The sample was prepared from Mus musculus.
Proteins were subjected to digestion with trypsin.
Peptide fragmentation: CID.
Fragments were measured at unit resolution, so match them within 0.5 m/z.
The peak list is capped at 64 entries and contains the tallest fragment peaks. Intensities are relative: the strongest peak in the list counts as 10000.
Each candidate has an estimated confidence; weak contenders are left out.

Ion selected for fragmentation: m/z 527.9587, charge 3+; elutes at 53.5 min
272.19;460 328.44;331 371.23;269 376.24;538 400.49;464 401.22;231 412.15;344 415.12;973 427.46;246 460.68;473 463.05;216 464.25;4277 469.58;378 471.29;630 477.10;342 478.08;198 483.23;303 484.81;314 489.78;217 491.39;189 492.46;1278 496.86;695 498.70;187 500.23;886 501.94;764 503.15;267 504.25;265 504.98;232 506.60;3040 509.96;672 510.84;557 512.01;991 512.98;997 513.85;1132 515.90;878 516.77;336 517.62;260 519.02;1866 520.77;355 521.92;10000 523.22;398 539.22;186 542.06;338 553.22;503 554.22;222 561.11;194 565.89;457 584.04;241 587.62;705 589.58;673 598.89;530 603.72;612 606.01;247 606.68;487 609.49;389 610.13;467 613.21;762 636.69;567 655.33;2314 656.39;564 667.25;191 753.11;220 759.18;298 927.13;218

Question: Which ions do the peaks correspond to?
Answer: 272.19 = y2+, 464.25 = y8++, 521.92 = prec-H2O+++, 655.33 = b5+, 656.39 = b5+ 13C

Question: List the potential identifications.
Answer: [TMT6plex]-VAPGTPADLC[Carbamidomethyl]VPR
ID confidence: confident, 98%

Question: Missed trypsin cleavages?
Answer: The peptide contains none.